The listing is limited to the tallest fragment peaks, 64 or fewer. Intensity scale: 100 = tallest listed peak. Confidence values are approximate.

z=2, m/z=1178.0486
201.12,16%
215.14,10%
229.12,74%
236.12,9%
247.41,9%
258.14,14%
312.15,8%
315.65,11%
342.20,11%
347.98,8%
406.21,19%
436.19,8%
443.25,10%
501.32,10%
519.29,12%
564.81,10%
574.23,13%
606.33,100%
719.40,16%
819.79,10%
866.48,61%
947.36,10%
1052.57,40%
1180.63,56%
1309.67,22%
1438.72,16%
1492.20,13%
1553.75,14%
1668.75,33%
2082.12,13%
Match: VEITDEDDEEGASVFISLMQK 0.99
Modifications: none; Molecular formula: C100H159N23O40S; Calculated monoisotopic mass: 2354.0835 Da; Share of listed intensity explained: 80%; Neutral mass: 2354.083 Da; Cleavage: one end was not made by the enzyme; Stretches of unproven order: V1-E2, D5-E6, G11-A12, S13-V14, M19-K21
Assignments:
201.12: a2
215.14: int IT
229.12: b2
258.14: y2-NH3
342.20: b3
406.21: y3
443.25: b4
519.29: y4
606.33: y5
719.40: y6
866.48: y7
1052.57: y9
1180.63: y11
1309.67: y12
1438.72: y13
1553.75: y14
1668.75: y15

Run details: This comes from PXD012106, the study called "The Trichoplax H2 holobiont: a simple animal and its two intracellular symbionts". Sampled organism(s): Trichoplax sp. H2. Sample details: material: whole animals. The proteins had been digested by trypsin. Data were collected with HCD fragmentation on Q Exactive.